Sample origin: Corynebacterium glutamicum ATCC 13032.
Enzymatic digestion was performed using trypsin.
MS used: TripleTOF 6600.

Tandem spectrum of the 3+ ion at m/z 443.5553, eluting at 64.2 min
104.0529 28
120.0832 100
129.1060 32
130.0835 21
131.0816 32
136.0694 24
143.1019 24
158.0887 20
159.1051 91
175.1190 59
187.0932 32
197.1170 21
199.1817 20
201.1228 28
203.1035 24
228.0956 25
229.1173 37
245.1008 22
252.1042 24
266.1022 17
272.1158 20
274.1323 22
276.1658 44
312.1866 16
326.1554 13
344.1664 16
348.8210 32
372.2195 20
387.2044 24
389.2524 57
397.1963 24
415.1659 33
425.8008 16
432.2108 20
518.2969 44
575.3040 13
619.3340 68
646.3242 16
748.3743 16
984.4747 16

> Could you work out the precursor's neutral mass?
1327.644 Da, found by subtracting 1.00728 from the m/z and multiplying the difference by 3.

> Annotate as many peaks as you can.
[(175.1190, "y1"), (276.1658, "y2"), (389.2524, "y3"), (518.2969, "y4"), (619.3340, "y5"), (984.4747, "y8"), (432.2108, "b5"), (372.2195, "y3-NH3"), (228.0956, "b3-H2O"), (131.0816, "a2"), (104.0529, "imm(M)"), (120.0832, "imm(F)")]

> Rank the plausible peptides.
ASSVSMFTEITR - high

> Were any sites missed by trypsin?
It has none.